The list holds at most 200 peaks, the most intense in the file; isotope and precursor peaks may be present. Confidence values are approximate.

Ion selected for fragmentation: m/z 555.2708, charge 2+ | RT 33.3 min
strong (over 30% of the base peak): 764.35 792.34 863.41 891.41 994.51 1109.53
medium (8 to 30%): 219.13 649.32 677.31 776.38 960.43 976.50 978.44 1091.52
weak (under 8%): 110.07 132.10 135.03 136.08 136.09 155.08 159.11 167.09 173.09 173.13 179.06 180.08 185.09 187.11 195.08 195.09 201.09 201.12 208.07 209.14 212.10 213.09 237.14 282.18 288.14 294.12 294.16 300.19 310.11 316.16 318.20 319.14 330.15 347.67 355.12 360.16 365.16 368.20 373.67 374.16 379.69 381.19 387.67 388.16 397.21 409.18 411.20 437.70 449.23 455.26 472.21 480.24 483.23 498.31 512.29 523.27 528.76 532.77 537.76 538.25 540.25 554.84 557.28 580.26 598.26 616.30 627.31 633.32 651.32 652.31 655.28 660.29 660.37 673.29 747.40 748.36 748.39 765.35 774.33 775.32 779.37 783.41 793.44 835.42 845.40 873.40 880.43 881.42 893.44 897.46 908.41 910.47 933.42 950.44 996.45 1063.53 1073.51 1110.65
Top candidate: DPNRDGHVSL
How sure: confident
PTMs: none
Chemical formula: C45H72N16O17
Error: +0.8 ppm
Explained intensity: 84%
Bonds covered: 9 of 9
Protein match: Spectrin alpha chain, non-erythrocytic 1 (SPTAN1, Q13813)
Location: 2379-2388
Organism: Homo sapiens
Measured neutral mass: 1108.527 Da
Interpreted peaks: b7+ (792.34); precursor+ (1109.53); y9+ (994.51); b8+ (891.41); a7+ (764.35); a8+ (863.41); b9+ (978.44); internal-PNRDGH (677.31); b9-H2O+ (960.43); y9-H2O+ (976.50); y2+ (219.13); b6+ (655.28); b5+ (598.26); b4+ (483.23); y8+ (897.46); internal-VS (187.11); y3+ (318.20); a9+ (950.44); H immonium (110.07); b8-H2O+ (873.40); b7-NH3++ (388.16); internal-PNRDG (540.25); b7-H2O++ (387.67); internal-VS-CO (159.11); y5+ (512.29); y8++ (449.23); internal-GH (195.09); a2+ (185.09); y7+ (783.41); y1+ (132.10); internal-GHV (294.16); b7-NH3+ (775.32); y6+ (627.31); y4+ (455.26); y2-H2O+ (201.12); b7-H2O+ (774.33); y3-H2O+ (300.19); internal-PNR (368.20); y8-NH3+ (880.43); internal-HV (237.14); b8-NH3++ (437.70); internal-GHVS (381.19); internal-DGH (310.11); internal-PN (212.10); b2+ (213.09); internal-DGHV (409.18); b2-H2O+ (195.08); b6-H2O++ (319.14); internal-GH-CO (167.09); internal-HV-CO (209.14); a7+ isotope (765.35)
Probable second peptide in the scan: AEYSTKNNAL [z=2] - b2+ (201.09); y6+ (660.37); y7+ (747.40); b8+ (908.41); y8+ (910.47)

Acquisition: Sample organism: Homo sapiens. A protease was not used on the sample before the peptides were measured. Instrument: Orbitrap Ascend.